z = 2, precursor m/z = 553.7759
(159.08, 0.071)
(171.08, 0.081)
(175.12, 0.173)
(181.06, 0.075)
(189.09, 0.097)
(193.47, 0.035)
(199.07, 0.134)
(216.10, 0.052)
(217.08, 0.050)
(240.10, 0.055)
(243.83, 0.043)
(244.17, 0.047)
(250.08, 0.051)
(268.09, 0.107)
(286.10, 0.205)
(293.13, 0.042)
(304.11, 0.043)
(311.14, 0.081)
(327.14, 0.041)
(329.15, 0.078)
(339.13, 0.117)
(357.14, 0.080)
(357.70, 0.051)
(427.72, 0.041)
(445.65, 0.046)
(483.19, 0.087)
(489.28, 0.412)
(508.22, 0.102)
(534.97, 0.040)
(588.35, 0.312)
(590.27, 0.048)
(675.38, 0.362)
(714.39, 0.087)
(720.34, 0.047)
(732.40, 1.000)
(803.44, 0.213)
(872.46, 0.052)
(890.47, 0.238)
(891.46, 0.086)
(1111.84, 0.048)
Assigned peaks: 175.12 (y1); 489.28 (y4); 588.35 (y5); 675.38 (y6); 732.40 (y7); 803.44 (y8); 890.47 (y9); 217.08 (b2); 304.11 (b3); 714.39 (y7-H2O); 357.70 (y7-H2O^2); 872.46 (y9-H2O); 199.07 (b2-H2O); 286.10 (b3-H2O); 357.14 (b4-H2O); 189.09 (a2); 159.08 (internal SA); 216.10 (internal SQ)
Proposed sequence: ESSAGSVSQVR, 0.99
Precursor error: +0.8 ppm | Backbone bonds with an ion: 7 of 10 | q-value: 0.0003 | From protein: DNA repair protein RadA (radA, O66827) | Protein positions: 177-187 | Precursor neutral mass: 1105.537 Da | Specificity: one end was not made by the enzyme | Order not shown by the fragments: E1-S2, S8-V10

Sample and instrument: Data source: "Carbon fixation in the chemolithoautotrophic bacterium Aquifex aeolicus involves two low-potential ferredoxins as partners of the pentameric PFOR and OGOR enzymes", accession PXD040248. The origin of the sample is Aquifex aeolicus. The sample: strain: VF5; material: cells; medium: SME mineral medium with thiosulfate under H2/CO2; time: late exponential phase; extract: total protein extract (5% SDS), S-Trap digestion. Digestion protease: trypsin. Measured on Q Exactive (HCD).